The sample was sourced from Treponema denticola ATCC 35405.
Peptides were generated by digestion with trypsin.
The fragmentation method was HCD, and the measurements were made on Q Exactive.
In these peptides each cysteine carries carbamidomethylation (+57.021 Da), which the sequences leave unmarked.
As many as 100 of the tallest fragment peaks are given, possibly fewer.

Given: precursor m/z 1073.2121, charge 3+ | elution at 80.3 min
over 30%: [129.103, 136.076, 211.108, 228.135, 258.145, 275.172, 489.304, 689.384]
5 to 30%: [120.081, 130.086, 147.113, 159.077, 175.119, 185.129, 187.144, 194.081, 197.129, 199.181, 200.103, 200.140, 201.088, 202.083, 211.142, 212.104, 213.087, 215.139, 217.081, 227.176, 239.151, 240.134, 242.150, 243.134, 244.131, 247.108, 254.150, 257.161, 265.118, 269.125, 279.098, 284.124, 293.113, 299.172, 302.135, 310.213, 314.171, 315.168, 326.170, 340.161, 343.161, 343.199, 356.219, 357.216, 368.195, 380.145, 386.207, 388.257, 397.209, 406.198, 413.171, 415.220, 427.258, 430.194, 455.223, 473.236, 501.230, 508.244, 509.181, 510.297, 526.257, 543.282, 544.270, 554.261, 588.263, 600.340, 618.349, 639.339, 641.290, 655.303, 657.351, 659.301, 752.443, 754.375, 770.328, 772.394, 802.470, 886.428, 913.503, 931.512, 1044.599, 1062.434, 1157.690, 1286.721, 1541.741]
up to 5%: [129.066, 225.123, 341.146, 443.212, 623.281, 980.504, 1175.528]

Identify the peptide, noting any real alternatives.
VQASASNLDIKDYFSEYEILELAETIQK
ID confidence: 0.98
Competing matches: none in contention

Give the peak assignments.
imm. F at 120.08, y1-H2O+ at 129.10, y1-NH3+ at 130.09, imm. Y at 136.08, y1+ at 147.11, internal AS at 159.08, internal LA at 185.13, internal TI-CO at 187.14, internal TI-H2O at 197.13, internal IL-CO at 199.18, internal QA at 200.10, a2+ at 200.14, internal AE at 201.09, internal SN at 202.08, b2-NH3+ at 211.11, internal TI at 215.14, internal SE at 217.08, internal EI-H2O at 225.12, internal IL at 227.18, b2+ at 228.14, internal IQ at 242.15, internal EI at 243.13, internal KD at 244.13, y2-H2O+ at 257.16, y2-NH3+ at 258.15, internal EY-CO at 265.12, y2+ at 275.17, internal DY at 279.10, internal AET-H2O at 284.12, internal EY at 293.11, b3+ at 299.17, internal AET at 302.14, internal ELA at 314.17, internal SNL at 315.17, internal NLD at 343.16, internal TIQ at 343.20, internal EIL at 356.22, internal DIK at 357.22, b4-H2O+ at 368.20, internal SEY at 380.15, b4+ at 386.21, y3+ at 388.26, internal YEI at 406.20, internal LAET at 415.22, internal LELA at 427.26, internal SNLD at 430.19, internal ELAE at 443.21, y4+ at 489.30, b6+ at 544.27, internal KDYF at 554.26, y5-H2O+ at 600.34, y5+ at 618.35, b7-NH3+ at 641.29, y6+ at 689.38, b8-NH3+ at 754.38, y7+ at 802.47, b9+ at 886.43, y8-H2O+ at 913.50, y8+ at 931.51, y9+ at 1044.60, y10+ at 1157.69, y11+ at 1286.72

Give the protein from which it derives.
Chemotaxis protein CheA (cheA, F7IW68), residues 160 to 187.